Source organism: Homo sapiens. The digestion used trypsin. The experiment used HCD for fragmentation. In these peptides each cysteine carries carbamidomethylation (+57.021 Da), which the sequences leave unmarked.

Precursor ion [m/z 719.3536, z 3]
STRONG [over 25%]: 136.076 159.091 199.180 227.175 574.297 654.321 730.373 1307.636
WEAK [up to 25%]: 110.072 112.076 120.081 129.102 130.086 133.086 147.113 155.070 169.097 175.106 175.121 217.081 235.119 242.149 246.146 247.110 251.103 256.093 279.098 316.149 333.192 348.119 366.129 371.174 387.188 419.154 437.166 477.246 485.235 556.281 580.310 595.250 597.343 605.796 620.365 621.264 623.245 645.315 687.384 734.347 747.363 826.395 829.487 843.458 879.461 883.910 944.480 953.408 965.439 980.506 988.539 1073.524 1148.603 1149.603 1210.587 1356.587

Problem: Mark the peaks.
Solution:
y1	147.113
y2	333.192
y4	477.246
y5	574.297
y6	687.384
y8	944.480
y9	1073.524
y10	1210.587
y10(2+)	605.796
y11	1307.636
y11(2+)	654.321
y12(2+)	747.363
y14(2+)	826.395
y15(2+)	883.910
y16(2+)	965.439
b2	227.175
y1-H2O	129.102
y1-NH3	130.086
a2	199.180
int PH	235.119
int QL	242.149
int YD-CO	251.103
int YD	279.098
int YDS-H2O	348.119
int YDS	366.129
int YDSA	437.166
int PHEEQ	621.264
int PHEEQL	734.347
imm H	110.072
imm Y	136.076
imm W	159.091

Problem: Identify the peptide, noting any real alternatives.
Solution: LIYDSAWPHEEQLPGSWK 0.99

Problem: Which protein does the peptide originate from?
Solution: Dynein axonemal heavy chain 3 (DNAH3, Q8TD57), residues 3448 to 3465.

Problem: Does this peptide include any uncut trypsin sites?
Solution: Missed sites: 0.

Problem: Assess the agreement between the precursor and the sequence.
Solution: The m/z calculates to 719.3531, so the error is +0.7 ppm.

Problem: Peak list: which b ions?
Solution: b2.